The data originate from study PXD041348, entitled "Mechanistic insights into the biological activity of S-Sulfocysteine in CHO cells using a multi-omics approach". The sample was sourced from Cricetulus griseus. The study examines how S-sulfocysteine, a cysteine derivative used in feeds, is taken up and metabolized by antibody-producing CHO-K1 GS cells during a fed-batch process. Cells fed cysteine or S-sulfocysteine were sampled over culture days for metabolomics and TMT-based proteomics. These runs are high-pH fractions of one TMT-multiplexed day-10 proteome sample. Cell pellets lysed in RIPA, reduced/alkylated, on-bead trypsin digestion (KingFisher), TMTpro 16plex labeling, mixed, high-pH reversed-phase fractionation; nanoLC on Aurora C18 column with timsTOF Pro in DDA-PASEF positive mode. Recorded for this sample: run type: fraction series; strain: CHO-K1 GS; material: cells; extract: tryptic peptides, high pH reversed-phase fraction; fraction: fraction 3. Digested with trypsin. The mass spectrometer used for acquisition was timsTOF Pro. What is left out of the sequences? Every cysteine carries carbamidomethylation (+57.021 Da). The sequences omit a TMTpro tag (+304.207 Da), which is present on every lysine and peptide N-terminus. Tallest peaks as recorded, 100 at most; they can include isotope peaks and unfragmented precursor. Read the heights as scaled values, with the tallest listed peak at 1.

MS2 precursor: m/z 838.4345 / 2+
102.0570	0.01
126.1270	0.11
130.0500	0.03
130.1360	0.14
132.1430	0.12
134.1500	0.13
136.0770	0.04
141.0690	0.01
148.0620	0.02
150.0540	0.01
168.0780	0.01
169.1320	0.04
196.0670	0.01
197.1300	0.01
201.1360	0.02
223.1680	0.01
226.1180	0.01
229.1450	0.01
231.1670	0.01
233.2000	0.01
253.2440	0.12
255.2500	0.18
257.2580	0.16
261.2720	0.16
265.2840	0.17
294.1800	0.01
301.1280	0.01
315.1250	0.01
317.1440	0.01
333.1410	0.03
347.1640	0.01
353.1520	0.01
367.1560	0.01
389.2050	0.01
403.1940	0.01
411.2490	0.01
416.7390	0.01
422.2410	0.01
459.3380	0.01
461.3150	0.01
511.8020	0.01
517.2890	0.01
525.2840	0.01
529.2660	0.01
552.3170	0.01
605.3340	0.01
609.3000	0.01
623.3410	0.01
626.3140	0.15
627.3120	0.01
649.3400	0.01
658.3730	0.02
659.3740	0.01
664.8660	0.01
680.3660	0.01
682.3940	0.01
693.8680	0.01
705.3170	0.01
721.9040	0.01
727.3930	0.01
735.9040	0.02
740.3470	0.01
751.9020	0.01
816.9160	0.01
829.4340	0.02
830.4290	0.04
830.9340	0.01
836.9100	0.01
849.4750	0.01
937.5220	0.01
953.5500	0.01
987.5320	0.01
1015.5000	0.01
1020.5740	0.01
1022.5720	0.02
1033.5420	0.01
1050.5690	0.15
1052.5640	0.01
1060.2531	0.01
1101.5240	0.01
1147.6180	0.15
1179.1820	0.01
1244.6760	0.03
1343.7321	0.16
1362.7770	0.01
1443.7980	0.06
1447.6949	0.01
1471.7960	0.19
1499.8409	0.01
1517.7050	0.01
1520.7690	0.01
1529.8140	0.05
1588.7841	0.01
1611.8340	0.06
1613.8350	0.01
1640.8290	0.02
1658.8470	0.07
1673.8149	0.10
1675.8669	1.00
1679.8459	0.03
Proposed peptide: RPQYSNPPVQGE
Est. probability: 0.99
PTMs: only the fixed ones | Calculated monoisotopic mass: 1674.8650 Da | Precursor mass error: -6.3 ppm | Bonds covered: 8 of 11 | Neutral mass: 1674.854 Da | Specificity: one end was not made by the enzyme
Fragment ions:
| m/z | ion |
|---|---|
| 126.1270 | reporter ion |
| 130.0500 | y1-H2O |
| 130.1360 | reporter ion |
| 132.1430 | reporter ion |
| 134.1500 | reporter ion |
| 136.0770 | imm. Y |
| 148.0620 | y1 |
| 294.1800 | int PPV |
| 315.1250 | y3-H2O |
| 333.1410 | y3 |
| 422.2410 | int PPVQ |
| 461.3150 | b1 |
| 529.2660 | y5 |
| 609.3000 | y6-NH3 |
| 626.3140 | y6 |
| 627.3120 | y6 iso1 |
| 727.3930 | b10-H2O++ |
| 740.3470 | y7 |
| 829.4340 | precursor-H2O++ |
| 1022.5720 | a6 |
| 1033.5420 | b6-NH3 |
| 1050.5690 | b6 |
| 1147.6180 | b7 |
| 1244.6760 | b8 |
| 1343.7321 | b9 |
| 1443.7980 | a10 |
| 1471.7960 | b10 |
| 1675.8669 | precursor |